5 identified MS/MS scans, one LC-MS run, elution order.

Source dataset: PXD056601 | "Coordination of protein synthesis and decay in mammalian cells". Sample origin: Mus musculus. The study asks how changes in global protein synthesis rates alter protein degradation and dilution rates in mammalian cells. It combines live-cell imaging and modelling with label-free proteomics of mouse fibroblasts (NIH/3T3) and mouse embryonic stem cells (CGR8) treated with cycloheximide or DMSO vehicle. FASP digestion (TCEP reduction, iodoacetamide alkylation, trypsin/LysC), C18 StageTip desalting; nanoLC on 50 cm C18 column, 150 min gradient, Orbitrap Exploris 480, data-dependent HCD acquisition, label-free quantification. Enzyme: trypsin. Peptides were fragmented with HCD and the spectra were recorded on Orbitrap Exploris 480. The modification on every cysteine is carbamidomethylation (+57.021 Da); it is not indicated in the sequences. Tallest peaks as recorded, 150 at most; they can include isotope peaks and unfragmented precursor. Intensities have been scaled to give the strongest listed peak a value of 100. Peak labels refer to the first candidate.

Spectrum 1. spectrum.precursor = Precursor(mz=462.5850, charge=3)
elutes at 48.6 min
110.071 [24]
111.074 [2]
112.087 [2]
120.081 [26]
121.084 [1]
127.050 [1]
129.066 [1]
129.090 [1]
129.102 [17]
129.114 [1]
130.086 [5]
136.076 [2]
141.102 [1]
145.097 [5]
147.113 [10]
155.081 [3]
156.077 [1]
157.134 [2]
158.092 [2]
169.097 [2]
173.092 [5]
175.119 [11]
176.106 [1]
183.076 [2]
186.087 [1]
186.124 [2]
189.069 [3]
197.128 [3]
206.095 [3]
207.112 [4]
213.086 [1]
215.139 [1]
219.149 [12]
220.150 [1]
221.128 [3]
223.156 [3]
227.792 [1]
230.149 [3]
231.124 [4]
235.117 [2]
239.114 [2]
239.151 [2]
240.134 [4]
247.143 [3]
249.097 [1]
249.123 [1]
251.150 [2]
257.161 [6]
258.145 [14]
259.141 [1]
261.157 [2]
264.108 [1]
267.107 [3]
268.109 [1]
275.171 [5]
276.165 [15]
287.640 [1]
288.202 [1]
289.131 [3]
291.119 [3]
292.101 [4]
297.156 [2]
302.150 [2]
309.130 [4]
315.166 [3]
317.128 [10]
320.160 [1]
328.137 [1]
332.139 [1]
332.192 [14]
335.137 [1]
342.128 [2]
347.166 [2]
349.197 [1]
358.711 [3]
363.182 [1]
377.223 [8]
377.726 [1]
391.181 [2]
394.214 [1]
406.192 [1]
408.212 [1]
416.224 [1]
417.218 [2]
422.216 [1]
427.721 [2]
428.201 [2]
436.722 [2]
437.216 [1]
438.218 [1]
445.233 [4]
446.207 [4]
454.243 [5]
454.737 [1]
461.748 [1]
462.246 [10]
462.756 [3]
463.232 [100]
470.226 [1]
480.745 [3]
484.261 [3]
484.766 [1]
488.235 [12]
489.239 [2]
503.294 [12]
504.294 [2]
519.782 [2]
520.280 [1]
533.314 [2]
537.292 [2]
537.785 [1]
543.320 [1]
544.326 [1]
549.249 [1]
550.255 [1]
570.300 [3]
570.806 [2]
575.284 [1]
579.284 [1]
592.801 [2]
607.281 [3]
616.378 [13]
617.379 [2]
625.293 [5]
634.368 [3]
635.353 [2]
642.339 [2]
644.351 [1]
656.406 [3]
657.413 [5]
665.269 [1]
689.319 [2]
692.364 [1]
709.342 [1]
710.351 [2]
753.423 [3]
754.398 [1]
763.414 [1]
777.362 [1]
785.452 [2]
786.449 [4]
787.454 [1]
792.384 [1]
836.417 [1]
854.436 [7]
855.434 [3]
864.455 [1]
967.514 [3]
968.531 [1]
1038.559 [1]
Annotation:
ion	m/z
imm(F)	120.081
imm(H)	110.071
y1-H2O	129.102
y2-H2O	258.145
a2	219.149
y4	488.235
y1	147.113
y7	854.436
y5	625.293
y1-NH3	130.086
y5-H2O	607.281
y8	967.514
y7 isotope	855.434
b2	247.143
y10 2+	570.300
y8 2+	484.261
internal FTA-H2O	302.150
y9 2+	519.782
y10 2+ isotope	570.806
y4 isotope	489.239
y7 2+	427.721
internal PDE	342.128
y3	391.181
imm(H) isotope	111.074
y9	1038.559
y7-H2O	836.417
imm(F) isotope	121.084
internal FTA	320.160
a2 isotope	220.150
y4-H2O	470.226
y9 2+ isotope	520.280
y8 2+ isotope	484.766
Peptide matches:
#1 VFTAITKHPDEK (confidence 99%)
Calculated mass: 1384.7351 Da; Precursor mass error: -1.4 ppm

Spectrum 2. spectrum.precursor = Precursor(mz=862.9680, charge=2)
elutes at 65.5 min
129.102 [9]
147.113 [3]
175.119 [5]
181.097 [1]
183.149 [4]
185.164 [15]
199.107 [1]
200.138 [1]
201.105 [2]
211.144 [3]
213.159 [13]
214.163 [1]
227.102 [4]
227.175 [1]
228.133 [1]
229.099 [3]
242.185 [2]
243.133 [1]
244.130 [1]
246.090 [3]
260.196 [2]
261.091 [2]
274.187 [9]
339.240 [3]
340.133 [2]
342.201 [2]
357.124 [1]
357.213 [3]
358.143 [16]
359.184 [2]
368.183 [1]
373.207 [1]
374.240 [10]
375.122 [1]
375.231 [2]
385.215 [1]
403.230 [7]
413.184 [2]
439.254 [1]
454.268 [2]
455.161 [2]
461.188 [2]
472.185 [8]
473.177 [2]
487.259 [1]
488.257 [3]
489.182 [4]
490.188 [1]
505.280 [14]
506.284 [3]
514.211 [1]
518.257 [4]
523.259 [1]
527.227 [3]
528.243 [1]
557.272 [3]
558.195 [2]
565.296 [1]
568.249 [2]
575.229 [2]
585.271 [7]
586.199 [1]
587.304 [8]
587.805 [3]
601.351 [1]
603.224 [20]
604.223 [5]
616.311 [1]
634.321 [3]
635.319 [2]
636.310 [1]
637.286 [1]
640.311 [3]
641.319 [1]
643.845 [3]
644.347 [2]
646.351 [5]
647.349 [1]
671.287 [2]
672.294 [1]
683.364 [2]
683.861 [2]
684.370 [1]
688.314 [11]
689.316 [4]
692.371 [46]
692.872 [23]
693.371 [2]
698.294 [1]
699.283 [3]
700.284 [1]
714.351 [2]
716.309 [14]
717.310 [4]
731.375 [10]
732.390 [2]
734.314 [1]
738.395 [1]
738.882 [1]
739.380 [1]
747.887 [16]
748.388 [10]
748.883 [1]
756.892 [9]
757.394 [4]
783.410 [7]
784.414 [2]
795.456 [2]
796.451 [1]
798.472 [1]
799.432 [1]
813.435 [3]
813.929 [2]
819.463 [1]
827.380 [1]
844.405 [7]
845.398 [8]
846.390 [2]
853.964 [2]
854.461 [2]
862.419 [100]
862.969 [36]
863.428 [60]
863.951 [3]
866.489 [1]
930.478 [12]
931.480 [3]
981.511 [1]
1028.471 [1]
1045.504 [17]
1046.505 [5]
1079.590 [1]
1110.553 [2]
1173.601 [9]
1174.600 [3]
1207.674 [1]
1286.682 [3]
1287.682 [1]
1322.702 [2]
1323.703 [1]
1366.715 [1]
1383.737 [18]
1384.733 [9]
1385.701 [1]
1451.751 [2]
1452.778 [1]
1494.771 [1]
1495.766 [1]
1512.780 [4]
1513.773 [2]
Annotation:
ion	m/z
y11 2+	692.371
precursor 2+	862.969
y11 2+ isotope	692.872
y11	1383.737
y8	1045.504
y12-H2O 2+	747.887
a2	185.164
b2	213.159
y7	930.478
y12-H2O 2+ isotope	748.388
y9	1173.601
y11 isotope	1384.733
y12 2+	756.892
y2	274.187
y9 2+	587.304
y6	783.410
y3	403.230
y8 isotope	1046.505
y1	175.119
y5	646.351
y12	1512.780
internal EP	227.102
y12 2+ isotope	757.394
y4	518.257
internal PL-CO	183.149
y7 isotope	931.480
y10 2+	643.845
internal PLK	339.240
y9 2+ isotope	587.805
y10	1286.682
y9 isotope	1174.600
internal LKD	357.213
y13 2+	813.435
internal PL	211.144
precursor-NH3 2+	854.461
y12 isotope	1513.773
y11 2+ 2nd isotope	693.371
b3	342.201
internal PLKD	454.268
y11-H2O 2+	683.364
y11-H2O 2+ isotope	683.861
precursor-H2O 2+	853.964
internal LK	242.185
b11	1322.702
b7	795.456
y6 isotope	784.414
y10 2+ isotope	644.347
b12	1451.751
y10 isotope	1287.682
b4	439.254
internal IE	243.133
internal PLKDFH	738.395
b11 isotope	1323.703
internal EP-CO	199.107
y8-NH3	1028.471
y12-H2O 2+ 2nd isotope	748.883
y11-NH3	1366.715
b2 isotope	214.163
y8 2+	523.259
y12-H2O	1494.771
y5 isotope	647.349
y12-H2O isotope	1495.766
b9	1079.590
internal KD	244.130
y3-H2O	385.215
b10	1207.674
Peptide matches:
#1 VIEPLKDFHKDEVR (confidence 99%)
Calculated mass: 1723.9257 Da; Precursor mass error: -2.5 ppm

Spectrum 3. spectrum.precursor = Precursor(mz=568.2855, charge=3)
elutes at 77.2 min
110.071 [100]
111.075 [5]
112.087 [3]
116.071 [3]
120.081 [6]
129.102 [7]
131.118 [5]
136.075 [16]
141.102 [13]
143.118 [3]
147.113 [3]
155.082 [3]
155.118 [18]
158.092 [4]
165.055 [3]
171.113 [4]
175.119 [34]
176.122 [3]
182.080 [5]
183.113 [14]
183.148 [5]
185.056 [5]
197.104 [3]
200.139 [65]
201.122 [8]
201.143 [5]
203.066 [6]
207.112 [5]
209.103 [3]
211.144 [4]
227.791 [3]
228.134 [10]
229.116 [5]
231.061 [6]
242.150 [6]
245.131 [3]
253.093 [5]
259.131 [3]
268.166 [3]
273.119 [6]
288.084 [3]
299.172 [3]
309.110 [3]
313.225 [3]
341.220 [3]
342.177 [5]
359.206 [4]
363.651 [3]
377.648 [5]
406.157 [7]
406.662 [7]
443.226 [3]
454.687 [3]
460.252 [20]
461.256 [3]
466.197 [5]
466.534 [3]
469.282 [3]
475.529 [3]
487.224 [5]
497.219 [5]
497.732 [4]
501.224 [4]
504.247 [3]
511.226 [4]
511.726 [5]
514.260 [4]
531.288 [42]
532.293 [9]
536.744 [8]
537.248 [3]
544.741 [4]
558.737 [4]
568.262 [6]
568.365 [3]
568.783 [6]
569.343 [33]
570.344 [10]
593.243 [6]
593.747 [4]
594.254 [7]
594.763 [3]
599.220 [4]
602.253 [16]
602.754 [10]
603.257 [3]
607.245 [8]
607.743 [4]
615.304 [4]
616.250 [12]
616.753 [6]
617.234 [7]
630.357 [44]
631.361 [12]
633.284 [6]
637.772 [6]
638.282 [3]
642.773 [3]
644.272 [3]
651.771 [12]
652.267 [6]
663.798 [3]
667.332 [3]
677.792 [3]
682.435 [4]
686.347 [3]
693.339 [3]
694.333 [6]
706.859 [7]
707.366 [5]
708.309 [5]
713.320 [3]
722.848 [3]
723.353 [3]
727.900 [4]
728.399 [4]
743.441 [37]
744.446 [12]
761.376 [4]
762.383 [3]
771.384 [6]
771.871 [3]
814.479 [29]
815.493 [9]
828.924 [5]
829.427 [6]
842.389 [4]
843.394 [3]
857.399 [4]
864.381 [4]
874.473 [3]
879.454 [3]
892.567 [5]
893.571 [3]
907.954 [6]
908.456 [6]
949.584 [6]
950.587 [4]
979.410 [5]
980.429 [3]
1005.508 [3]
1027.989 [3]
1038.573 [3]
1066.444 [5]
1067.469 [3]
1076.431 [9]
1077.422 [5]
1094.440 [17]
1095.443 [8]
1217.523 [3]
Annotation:
ion	m/z
y1	175.119
b2	242.150
y5	633.284
y6	761.376
y1-NH3	158.092
y6 isotope	762.383
y1 isotope	176.122
imm(R-NH3)	112.087
y8	1005.508
Peptide matches:
#1 LQQAQEMLKEAEER (confidence 90%)
Calculated mass: 1701.8356 Da; Precursor mass error: -0.5 ppm
Likely co-fragmented peptide: HDGYGSHGPLLPLPSR, charge 3, m/z 568.29; its peaks: b2 253.093, y3 359.206, y5 569.343, b6 617.234, y8 892.567, y9 949.584

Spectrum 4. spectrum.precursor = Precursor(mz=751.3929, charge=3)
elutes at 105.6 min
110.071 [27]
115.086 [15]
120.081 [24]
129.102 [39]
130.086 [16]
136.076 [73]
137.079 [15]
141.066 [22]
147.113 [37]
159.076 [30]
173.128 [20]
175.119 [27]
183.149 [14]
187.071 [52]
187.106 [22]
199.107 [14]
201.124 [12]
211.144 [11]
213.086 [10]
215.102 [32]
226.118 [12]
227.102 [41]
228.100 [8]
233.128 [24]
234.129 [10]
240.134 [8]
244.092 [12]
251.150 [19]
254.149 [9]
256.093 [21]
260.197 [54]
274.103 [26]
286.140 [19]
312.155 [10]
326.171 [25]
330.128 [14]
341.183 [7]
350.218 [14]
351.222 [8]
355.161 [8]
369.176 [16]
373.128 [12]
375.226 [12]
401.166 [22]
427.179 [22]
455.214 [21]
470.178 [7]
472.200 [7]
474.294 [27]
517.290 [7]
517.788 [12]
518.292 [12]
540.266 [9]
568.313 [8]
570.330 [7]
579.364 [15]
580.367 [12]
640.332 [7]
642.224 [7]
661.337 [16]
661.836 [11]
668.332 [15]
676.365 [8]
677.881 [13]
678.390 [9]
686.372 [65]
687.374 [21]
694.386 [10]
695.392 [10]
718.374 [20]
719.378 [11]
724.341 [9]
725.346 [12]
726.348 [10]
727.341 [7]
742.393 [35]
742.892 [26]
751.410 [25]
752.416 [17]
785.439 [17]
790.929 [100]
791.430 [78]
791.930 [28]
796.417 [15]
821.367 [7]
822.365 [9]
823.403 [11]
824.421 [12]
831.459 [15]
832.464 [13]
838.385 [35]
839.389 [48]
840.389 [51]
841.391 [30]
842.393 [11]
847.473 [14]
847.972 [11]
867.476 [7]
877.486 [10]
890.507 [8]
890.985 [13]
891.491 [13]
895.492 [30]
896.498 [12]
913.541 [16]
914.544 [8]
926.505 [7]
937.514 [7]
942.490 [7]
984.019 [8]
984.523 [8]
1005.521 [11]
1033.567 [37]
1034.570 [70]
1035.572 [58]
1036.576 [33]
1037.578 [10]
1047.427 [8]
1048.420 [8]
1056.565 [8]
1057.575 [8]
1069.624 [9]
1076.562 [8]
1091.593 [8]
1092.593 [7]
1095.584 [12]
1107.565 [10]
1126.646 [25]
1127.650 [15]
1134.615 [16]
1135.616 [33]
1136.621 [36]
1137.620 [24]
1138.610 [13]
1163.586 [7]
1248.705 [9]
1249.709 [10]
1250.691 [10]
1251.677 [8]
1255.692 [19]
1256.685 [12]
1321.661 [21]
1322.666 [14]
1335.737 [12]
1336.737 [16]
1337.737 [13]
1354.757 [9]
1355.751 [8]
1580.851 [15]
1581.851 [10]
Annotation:
ion	m/z
y15 2+	790.929
y15 2+ isotope	791.430
y6	686.372
y2	260.197
b2	187.071
y1-H2O	129.102
y1	147.113
a2	159.076
y15 2+ 2nd isotope	791.930
y4	474.294
internal DAS	274.103
y11	1126.646
internal PEV	326.171
b4	401.166
internal PDVD	427.179
y6 isotope	687.374
internal DAS-H2O	256.093
internal PEVE	455.214
y12	1255.692
b3	286.140
y7	785.439
y1-NH3	130.086
y8	913.541
y13-H2O	1336.737
y15	1580.851
y11 isotope	1127.650
internal DVD	330.128
y16 2+	847.473
y13 2+	677.881
y13-H2O isotope	1337.737
y17 2+	890.985
y17 2+ isotope	891.491
y3	375.226
y12 isotope	1256.685
internal EGG	244.092
y16 2+ isotope	847.972
y15 isotope	1581.851
internal VPD	312.155
internal PDVDI	540.266
y10	1069.624
y13	1354.757
y8 isotope	914.544
y19 2+ isotope	984.523
y13 isotope	1355.751
y19 2+	984.019
b5	472.200
y18 2+	926.505
Peptide matches:
#1 ADVDASLPEVEGGVKVPDVDIK (confidence 99%)
Calculated mass: 2251.1584 Da; Precursor mass error: -0.7 ppm

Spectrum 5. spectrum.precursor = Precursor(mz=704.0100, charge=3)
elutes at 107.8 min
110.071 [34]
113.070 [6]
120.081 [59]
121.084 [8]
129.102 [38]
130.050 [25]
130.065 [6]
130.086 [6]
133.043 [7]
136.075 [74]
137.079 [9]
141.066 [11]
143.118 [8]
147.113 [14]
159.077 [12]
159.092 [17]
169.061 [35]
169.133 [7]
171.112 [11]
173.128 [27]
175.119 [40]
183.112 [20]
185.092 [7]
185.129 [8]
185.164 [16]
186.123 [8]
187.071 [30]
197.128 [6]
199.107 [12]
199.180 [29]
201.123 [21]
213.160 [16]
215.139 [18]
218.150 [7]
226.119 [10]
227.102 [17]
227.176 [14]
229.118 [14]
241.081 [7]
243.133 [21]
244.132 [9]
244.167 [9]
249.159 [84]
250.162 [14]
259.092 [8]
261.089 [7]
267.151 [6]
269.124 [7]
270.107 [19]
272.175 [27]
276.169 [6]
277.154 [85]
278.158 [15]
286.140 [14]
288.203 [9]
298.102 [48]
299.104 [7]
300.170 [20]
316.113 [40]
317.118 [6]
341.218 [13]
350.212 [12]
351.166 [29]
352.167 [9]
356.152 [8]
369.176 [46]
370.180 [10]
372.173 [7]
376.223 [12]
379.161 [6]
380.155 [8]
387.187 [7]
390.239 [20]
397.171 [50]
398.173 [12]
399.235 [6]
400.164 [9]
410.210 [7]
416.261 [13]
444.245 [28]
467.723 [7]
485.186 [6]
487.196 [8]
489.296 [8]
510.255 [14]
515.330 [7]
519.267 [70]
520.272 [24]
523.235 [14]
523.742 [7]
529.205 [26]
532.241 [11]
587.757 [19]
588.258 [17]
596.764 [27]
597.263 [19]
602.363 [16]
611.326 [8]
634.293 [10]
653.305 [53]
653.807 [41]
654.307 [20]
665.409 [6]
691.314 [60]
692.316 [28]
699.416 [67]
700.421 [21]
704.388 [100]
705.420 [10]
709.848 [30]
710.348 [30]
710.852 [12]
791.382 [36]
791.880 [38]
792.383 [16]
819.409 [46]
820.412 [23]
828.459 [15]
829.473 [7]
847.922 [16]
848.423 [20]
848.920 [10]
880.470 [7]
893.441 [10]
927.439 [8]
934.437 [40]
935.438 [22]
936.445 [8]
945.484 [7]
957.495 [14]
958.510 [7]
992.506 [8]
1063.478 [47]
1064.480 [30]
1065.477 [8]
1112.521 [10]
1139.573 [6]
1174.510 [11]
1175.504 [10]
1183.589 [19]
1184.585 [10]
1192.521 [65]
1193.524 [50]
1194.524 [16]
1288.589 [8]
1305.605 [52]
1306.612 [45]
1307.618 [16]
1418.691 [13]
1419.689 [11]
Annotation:
ion	m/z
y7	699.416
y1	175.119
a2	272.175
y7 isotope	700.421
b2	300.170
y11	1183.589
imm(W)	159.092
y6	602.363
y8	828.459
y9	957.495
y4	416.261
y7 2+	350.212
y11 isotope	1184.585
b9	927.439
y5	515.330
b3	399.235
Peptide matches:
#1 WIVPGGGMEPEEEPSVAAVR (confidence 90%)
Calculated mass: 2109.0201 Da; Precursor mass error: -5.6 ppm